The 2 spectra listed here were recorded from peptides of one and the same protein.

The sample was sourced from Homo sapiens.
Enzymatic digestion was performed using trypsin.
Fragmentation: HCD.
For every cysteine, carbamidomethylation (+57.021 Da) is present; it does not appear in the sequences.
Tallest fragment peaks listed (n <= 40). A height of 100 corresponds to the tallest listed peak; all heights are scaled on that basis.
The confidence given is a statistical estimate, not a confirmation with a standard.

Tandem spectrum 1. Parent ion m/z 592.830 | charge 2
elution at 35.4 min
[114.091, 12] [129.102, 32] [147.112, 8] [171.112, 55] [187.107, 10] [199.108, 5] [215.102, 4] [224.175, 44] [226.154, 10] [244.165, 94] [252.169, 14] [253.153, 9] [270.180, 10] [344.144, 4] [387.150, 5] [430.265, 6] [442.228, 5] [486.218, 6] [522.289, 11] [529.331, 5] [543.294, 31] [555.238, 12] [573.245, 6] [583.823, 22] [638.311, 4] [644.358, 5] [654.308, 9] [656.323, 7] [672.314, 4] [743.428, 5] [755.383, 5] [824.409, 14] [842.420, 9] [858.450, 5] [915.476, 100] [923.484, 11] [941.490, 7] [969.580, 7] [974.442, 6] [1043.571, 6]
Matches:
  [Acetyl]-VKGDVDVSVPK - 99%
Matched peaks:
147.112 → y1
244.165 → y2
430.265 → y4
529.331 → y5
644.358 → y6
743.428 → y7
858.450 → y8
915.476 → y9
1043.571 → y10
522.289 → y10^2+
270.180 → b2
442.228 → b4
656.323 → b6
755.383 → b7
842.420 → b8
941.490 → b9
129.102 → y1-H2O
226.154 → y2-H2O
252.169 → b2-H2O
253.153 → b2-NH3
638.311 → b6-H2O
824.409 → b8-H2O
923.484 → b9-H2O
114.091 → a1
583.823 → prec-H2O^2+
187.107 → internal VS
215.102 → internal DV
387.150 → internal GDVD

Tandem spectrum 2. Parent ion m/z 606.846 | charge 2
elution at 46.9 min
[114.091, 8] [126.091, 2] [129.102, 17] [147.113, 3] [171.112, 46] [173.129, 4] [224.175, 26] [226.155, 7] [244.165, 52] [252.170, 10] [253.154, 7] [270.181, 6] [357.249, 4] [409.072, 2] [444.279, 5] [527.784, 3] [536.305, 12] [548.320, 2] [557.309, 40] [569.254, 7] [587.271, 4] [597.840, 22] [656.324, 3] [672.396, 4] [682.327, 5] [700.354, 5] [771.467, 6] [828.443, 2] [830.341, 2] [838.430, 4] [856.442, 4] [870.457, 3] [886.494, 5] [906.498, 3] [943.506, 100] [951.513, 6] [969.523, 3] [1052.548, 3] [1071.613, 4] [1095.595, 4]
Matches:
  [Acetyl]-VKGDVDISLPK - 99%
Matched peaks:
147.113 → y1
244.165 → y2
357.249 → y3
444.279 → y4
672.396 → y6
771.467 → y7
886.494 → y8
943.506 → y9
1071.613 → y10
536.305 → y10^2+
270.181 → b2
656.324 → b6
856.442 → b8
969.523 → b9
129.102 → y1-H2O
226.155 → y2-H2O
527.784 → y10-NH3^2+
252.170 → b2-H2O
253.154 → b2-NH3
838.430 → b8-H2O
951.513 → b9-H2O
114.091 → a1
828.443 → a8
597.840 → prec-H2O^2+

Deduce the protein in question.
Neuroblast differentiation-associated protein AHNAK (AHNAK, Q09666).